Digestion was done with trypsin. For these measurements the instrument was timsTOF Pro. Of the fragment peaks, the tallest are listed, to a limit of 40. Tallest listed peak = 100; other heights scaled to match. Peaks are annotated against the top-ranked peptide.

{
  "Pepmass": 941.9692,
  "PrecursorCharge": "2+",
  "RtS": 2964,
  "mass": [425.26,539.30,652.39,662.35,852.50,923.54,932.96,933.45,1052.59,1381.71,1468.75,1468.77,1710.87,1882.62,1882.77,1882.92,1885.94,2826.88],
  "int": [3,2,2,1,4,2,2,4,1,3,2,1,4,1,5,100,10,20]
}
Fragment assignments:
425.26 → y3 +HIR
539.30 → y4 +N
652.39 → y5 +L
852.50 → y7 +SL
923.54 → y8 +A
1381.71 → y12
1468.75 → y13 +S
1710.87 → y15 +EI
932.96 → precursor-H2O^2
933.45 → precursor-NH3^2
1882.92 → precursor
Best match: GDEISSDQQASLLNHIR, probability 80%; else GDELSSDQQASLLNHIR, probability 20%
I/L variants: identical fragment masses.
Observed mass: 1881.924 Da